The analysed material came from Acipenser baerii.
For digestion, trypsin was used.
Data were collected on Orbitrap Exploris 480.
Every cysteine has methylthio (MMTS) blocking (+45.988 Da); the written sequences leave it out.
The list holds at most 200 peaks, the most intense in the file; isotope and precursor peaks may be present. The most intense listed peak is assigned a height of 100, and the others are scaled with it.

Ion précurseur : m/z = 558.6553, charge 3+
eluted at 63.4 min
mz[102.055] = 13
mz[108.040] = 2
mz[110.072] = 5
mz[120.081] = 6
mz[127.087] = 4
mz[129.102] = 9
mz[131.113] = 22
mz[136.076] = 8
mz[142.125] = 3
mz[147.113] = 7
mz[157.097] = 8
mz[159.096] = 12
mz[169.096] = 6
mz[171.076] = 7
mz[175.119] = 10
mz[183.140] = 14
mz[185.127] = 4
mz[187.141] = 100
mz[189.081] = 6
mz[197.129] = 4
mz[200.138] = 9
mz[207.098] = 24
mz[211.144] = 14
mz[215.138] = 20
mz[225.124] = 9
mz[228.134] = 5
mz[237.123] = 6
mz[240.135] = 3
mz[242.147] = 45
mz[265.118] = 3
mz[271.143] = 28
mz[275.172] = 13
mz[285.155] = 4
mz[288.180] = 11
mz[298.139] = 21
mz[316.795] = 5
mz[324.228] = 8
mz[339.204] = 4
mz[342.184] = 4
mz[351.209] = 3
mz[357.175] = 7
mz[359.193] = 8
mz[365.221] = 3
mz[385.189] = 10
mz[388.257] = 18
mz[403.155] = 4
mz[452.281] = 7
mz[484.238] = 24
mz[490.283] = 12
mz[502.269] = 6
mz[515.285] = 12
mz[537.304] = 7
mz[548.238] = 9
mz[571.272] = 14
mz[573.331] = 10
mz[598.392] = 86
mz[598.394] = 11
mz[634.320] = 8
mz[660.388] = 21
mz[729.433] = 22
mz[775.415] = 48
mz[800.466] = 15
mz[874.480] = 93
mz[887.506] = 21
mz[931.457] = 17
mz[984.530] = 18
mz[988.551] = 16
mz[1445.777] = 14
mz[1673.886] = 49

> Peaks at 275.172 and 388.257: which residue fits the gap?
Measured gap 113.085 versus residue mass 113.084: a match to leucine or isoleucine (L/I).

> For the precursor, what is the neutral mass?
Evaluating 3 × (m/z − 1.00728) gives 1672.944 Da.

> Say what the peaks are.
y1	147.113
y2	275.172
y3	388.257
y5	598.392
y6	729.433
y6^2+	365.221
y7	800.466
y8	887.506
y9	988.551
b2	215.138
b6	573.331
b9	874.480
y1-18	129.102
b2-18	197.129
a2	187.141
int PII	324.228
int MPI	342.184
int TSVA	359.193

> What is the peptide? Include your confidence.
  TITSVALTSAMPIIQK, confident